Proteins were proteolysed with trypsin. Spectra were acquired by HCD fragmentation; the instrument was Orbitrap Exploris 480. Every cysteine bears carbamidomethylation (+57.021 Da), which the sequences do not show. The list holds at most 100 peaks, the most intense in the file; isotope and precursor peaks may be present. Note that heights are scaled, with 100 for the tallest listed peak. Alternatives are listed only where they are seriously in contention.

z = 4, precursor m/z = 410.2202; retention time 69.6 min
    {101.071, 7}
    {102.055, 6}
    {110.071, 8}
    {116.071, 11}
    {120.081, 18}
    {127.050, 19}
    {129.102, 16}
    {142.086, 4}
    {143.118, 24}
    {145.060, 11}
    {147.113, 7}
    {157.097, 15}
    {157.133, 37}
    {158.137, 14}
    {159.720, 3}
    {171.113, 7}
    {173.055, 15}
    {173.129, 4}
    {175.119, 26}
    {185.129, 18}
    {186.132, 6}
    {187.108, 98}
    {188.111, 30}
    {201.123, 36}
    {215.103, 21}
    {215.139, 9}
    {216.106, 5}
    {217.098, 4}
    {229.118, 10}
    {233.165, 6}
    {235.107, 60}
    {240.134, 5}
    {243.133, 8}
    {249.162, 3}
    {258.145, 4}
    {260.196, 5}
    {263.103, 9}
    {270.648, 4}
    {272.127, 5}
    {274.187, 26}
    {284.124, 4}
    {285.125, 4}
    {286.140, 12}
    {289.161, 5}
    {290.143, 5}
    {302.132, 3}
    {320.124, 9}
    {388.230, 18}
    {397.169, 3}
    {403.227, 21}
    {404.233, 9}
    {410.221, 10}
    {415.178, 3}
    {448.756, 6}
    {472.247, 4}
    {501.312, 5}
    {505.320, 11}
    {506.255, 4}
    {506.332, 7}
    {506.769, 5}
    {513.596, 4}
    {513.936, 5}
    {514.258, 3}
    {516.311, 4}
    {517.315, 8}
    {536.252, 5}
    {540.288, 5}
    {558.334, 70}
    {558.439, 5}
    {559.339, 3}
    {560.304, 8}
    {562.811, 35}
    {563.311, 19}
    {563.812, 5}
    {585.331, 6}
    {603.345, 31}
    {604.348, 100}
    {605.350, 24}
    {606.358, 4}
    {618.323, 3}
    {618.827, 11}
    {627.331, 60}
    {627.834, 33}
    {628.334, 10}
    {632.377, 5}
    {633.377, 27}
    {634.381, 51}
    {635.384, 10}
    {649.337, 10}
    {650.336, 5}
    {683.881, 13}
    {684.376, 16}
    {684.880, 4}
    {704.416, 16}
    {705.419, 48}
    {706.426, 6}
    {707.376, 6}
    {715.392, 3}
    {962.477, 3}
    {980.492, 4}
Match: VGDLELDRLSHEVR
P(correct): 99%
Mods: none
Chemical formula: C69H116N22O24
Theoretical neutral mass: 1636.8533 Da
Precursor mass error: -1.0 ppm
Neutral mass: 1636.852 Da
Residues the ladder does not order: L4-E5, R8-S10
Identified fragments:
- 102.055: immonium E
- 110.071: immonium H
- 129.102: a_2
- 157.097: b_2
- 175.119: y_1
- 270.648: y_4++
- 272.127: b_3
- 274.187: y_2
- 286.140: GDL internal
- 403.227: y_3
- 404.233: y_3 13C
- 410.221: parent++++
- 415.178: GDLE internal
- 448.756: y_7++
- 513.596: y_13+++
- 514.258: ELDR internal
- 540.288: y_4
- 562.811: y_9++
- 563.311: y_9++ 13C
- 563.812: y_9++ 13C2
- 618.323: b_11++
- 618.827: y_10-NH3++
- 627.331: b_6
- 628.334: b_6 13C
- 683.881: y_11++
Probable co-eluting peptide: DFGLVNR, 2+, precursor 410.72. Ions: b_2 263.103, y_2 289.161, b_3 320.124, y_3 388.230, y_4 501.312, y_5 558.334